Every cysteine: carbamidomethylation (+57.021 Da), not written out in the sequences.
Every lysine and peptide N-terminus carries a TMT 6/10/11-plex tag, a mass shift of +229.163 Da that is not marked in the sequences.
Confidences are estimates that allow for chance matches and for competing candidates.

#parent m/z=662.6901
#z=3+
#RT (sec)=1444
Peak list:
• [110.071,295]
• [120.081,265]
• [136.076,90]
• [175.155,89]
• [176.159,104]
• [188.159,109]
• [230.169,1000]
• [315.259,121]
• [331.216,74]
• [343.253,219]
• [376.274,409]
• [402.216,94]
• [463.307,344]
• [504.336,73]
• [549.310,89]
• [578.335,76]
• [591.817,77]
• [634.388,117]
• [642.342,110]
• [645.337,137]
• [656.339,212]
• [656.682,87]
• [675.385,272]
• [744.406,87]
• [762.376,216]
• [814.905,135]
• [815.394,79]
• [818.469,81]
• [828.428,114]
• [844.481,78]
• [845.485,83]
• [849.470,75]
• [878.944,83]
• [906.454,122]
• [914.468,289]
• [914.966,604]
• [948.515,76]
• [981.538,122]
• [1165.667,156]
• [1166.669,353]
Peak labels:
mz,ion
376.274,y1 +K
463.307,y2 +S
578.335,y3 +D
675.385,y4 +P
828.428,y13^2
331.216,b1 +T
645.337,b4 +GQE
744.406,b5 +V
656.682,prec-H2O^3
120.081,imm(F)
230.169,intact tag
Likeliest peptide: TGQEVVFVAEPDSK + a sodium ion in place of a proton (+21.982 Da) (site open)
Reliability: 0.90
Precursor neutral mass: 1985.048 Da

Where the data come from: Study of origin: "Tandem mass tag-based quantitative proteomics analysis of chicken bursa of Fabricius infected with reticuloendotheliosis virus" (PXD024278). The specimen is from Gallus gallus. The sample: strain: specific-pathogen-free chicken; material: bursa of Fabricius; fraction: 5. Proteolysis: trypsin. Fragmentation: HCD; instrument: Q Exactive Plus.